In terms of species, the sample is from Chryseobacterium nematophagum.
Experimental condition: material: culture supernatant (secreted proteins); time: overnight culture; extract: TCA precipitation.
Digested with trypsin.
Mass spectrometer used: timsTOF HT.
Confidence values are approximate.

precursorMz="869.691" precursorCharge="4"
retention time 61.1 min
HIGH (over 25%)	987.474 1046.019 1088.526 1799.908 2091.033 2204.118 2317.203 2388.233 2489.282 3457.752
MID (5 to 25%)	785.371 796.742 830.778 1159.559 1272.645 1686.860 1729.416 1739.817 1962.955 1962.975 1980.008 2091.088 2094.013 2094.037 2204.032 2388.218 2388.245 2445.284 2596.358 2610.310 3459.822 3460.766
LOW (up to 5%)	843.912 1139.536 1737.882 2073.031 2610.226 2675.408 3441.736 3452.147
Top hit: SLEDPKDPETDKIFAIYQLIATPEQTEDLR - 90%
Elemental formula: C154H243N37O54; Calculated mass: 3474.7406 Da; Share of listed intensity explained: 72%; Backbone bonds with an ion: 9 of 29; Source protein: Tryptophan--tRNA ligase (trpS, A0A3M7TCQ5); Residues: 223-252; Order not fixed by the main ion series: S1-D7, P8-A15, P23-R30
Assignments:
785.371	b7
843.912	b15++
987.474	y8
1046.019	b18++
1088.526	y9
1159.559	y10
1272.645	y11
1799.908	b16
1962.975	b17
2073.031	b18-H2O
2091.033	b18
2204.118	b19
2317.203	b20
2388.233	b21
2489.282	b22